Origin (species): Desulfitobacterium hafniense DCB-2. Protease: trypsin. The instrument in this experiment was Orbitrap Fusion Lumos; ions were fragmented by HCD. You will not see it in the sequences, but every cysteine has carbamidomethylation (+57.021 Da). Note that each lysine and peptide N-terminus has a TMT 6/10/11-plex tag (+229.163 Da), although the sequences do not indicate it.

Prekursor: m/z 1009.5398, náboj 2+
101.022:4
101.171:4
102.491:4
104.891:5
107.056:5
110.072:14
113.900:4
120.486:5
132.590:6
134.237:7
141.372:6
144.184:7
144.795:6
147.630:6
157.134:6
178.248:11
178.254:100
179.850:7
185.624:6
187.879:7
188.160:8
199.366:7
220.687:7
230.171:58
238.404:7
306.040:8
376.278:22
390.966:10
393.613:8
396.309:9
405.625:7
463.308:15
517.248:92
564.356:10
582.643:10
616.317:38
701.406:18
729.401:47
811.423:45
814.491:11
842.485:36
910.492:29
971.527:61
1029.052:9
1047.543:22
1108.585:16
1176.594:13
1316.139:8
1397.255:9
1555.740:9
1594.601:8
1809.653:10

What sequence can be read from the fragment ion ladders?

The precursor's neutral mass is 2017.065 Da, given m/z 1009.5398 and charge 2+.

y fragments, read from the C-terminus, starting with one water and one proton (19.018):
y1 376.278: +357.260 = K(+229.16)
y2 463.308: +87.030 = S
y3 564.356: +101.048 = T
y5 811.423: +247.067 = maybe C(+57.02) + S; order not shown
y6 910.492: +99.069 = V
y7 1047.543: +137.051 = H
y8 1176.594: +129.051 = E
Last y ion to MH+: 841.48 = a stretch that the mass alone does not identify

Reading from the N-terminal end, the b series starts at a proton (1.007):
b 517.248: +516.241 = a stretch that the mass alone does not identify
b 616.317: +99.069 = V
b 729.401: +113.084 = L/I
b 842.485: +113.084 = L/I
b 971.527: +129.042 = E
b 1108.585: +137.058 = H

These steps get as far as <gap 516.241>VLLEHV<gap 247.067>TSK, leaving the gaps open. L stands for leucine or isoleucine, which have the same mass.

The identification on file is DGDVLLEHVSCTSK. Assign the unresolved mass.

(+229.16)-DGD weighs 516.238, for the gap of 516.241.
SC(+57.02) weighs 247.063, for the gap of 247.067.
Whole peptide: calculated 2017.056 Da, measured 2017.065.

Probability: 99%
Fragment assignments:
110.07  imm(H)
230.17  whole tag
376.28  y1
463.31  y2
517.25  b3
564.36  y3
616.32  b4
701.41  a5
729.40  b5
811.42  y5
814.49  a6
842.49  b6
910.49  y6
971.53  b7
1047.54  y7
1108.59  b8
1176.59  y8